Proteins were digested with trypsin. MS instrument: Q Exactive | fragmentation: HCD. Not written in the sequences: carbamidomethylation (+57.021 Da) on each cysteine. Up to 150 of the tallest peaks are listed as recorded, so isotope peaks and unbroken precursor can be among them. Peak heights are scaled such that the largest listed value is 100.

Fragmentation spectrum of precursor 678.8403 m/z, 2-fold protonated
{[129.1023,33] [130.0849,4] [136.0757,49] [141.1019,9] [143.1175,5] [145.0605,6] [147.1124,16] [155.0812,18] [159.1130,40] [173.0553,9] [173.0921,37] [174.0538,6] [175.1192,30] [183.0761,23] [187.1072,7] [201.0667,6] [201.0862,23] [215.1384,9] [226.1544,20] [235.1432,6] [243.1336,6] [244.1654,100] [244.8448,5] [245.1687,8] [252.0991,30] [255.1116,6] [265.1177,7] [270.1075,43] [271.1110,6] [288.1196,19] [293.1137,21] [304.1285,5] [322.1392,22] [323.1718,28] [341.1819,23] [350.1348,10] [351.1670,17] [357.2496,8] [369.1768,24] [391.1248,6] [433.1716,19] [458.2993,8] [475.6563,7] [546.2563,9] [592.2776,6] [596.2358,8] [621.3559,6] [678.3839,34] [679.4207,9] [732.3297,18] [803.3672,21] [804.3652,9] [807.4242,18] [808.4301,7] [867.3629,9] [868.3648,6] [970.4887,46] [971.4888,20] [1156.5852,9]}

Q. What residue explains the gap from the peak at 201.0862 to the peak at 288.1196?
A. The distance between the peaks is 87.0334, which fits the residue mass of serine (S), 87.0320.

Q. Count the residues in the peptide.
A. 12 residues long.

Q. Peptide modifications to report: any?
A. Negative.

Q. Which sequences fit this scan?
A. EASVYEGYTLPK, very strong, 99%

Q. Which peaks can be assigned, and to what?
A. y1-H2O 129.1023, y1-NH3 130.0849, immonium Y 136.0757, y1 147.1124, int(SV-CO) 159.1130, a2 173.0921, b2-H2O 183.0761, int(SV) 187.1072, b2 201.0862, int(TL) 215.1384, y2-H2O 226.1544, y2 244.1654, y2 isotope 245.1687, int(YT) 265.1177, b3-H2O 270.1075, b3-H2O isotope 271.1110, b3 288.1196, int(YE) 293.1137, int(GYT-H2O) 304.1285, int(GYT) 322.1392, int(YEG) 350.1348, y3 357.2496, b4-H2O 369.1768, y4 458.2993, y5 621.3559, y7 807.4242, y7 isotope 808.4301, y8 970.4887, y8 isotope 971.4888, y10 1156.5852

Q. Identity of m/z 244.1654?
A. Peak at m/z 244.1654, assigned y2: the last 2 residues (PK), charge 1+.